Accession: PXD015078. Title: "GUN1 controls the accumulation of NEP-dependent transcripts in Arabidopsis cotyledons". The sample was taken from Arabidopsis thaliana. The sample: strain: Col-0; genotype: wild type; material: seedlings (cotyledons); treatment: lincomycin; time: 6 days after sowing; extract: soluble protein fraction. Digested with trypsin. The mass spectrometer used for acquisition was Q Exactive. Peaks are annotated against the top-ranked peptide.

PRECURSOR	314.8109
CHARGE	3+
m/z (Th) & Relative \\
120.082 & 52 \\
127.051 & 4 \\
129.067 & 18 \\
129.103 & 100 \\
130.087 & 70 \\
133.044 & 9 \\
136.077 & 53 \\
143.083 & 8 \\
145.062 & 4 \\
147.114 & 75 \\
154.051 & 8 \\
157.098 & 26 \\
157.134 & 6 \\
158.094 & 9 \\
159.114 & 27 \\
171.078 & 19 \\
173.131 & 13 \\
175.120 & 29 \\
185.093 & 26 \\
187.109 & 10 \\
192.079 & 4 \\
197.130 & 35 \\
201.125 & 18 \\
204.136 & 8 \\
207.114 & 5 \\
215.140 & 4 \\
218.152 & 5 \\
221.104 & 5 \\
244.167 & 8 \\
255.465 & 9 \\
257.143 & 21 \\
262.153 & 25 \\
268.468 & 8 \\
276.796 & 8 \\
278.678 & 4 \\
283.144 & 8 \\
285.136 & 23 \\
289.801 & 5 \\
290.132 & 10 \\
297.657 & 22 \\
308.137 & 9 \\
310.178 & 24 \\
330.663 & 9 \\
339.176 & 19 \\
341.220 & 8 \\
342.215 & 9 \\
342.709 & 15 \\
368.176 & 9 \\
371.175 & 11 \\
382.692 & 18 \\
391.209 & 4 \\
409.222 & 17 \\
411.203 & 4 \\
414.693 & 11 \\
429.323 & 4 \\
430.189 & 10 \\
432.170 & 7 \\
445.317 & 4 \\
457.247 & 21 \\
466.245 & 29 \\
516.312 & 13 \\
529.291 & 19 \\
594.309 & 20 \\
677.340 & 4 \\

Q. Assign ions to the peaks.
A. [(147.114, "y1"), (310.178, "y2"), (457.247, "y3"), (594.309, "y4"), (297.657, "y4++"), (371.175, "y5++"), (414.693, "y6++"), (276.796, "y6+++"), (129.103, "y1-H2O"), (130.087, "y1-NH3"), (677.340, "y5-CH4SO"), (339.176, "y5-CH4SO++"), (382.692, "y6-CH4SO++"), (432.170, "internal M(+15.99)HF"), (120.082, "imm. F"), (136.077, "imm. Y")]

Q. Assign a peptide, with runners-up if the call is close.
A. GGSM(+15.99)HFYK [very strong]